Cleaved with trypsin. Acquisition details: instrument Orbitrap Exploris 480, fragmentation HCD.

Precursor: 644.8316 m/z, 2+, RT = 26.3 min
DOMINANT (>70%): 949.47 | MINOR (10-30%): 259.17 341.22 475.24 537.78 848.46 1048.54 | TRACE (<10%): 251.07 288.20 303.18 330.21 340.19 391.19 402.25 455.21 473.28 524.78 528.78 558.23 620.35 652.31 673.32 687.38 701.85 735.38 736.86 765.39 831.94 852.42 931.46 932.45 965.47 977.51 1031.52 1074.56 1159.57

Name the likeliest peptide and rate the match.
DVPELDFAVQR, 0.99

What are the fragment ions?
y2 = 303.18, PEL internal = 340.19, y3 = 402.25, PELD internal = 455.21, y4 = 473.28, y9-18(2+) = 528.78, y9(2+) = 537.78, y5 = 620.35, y6 = 735.38, y7 = 848.46, y8 = 977.51, y9 = 1074.56

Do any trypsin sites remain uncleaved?
Zero missed sites.

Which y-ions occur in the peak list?
y2, y3, y4, y5, y6, y7, y8 and y9.